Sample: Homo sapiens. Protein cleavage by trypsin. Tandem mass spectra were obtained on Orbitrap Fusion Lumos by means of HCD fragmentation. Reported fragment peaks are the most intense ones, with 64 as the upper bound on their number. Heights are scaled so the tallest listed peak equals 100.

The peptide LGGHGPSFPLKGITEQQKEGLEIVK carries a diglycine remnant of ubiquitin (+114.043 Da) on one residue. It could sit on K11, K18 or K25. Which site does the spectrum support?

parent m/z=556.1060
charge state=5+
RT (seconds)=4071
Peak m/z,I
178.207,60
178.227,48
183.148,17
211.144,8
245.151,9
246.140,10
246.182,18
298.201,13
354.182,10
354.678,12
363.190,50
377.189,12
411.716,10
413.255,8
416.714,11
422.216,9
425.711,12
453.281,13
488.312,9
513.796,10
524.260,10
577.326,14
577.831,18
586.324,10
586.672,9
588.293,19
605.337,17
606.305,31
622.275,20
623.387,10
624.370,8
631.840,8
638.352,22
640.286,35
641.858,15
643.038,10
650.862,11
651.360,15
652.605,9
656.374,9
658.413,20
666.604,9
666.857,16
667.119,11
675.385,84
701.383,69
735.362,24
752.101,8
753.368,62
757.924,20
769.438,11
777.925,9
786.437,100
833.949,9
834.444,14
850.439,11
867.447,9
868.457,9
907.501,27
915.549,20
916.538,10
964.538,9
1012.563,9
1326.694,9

Site assignment: K11 (LGGHGPSFPLK[GG]GITEQQKEGLEIVK). With the modification on K11 there is a fit to y12++ at 701.383, y13++ at 757.924 and y14++ at 786.437; with it on K18 there is not. Ion(s) y12++ at 701.383, y13++ at 757.924 and y14++ at 786.437: match for K11, no match for K25.

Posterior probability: 0.99
Labelled peaks: 183.148 internal PL-CO, 211.144 internal PL, 246.182 y2, 377.189 b8++, 416.714 b9-H2O++, 422.216 b5, 425.711 b9++, 453.281 internal PLK[GG], 488.312 y4, 513.796 y9-NH3++, 577.326 y10-H2O++, 577.831 y10-NH3++, 588.293 b7-H2O, 605.337 y15+++, 606.305 b7, 623.387 internal PLK[GG]GI, 631.840 b12++, 641.858 y11-H2O++, 643.038 y16+++, 650.862 y11++, 651.360 y11++ M+1, 658.413 y6, 675.385 y17+++, 701.383 y12++, 735.362 b8-H2O, 753.368 b8, 757.924 y13++, 769.438 y7-H2O, 777.925 y14-NH3++, 786.437 y14++, 867.447 b16++, 907.501 y15++, 915.549 y8, 1012.563 y17++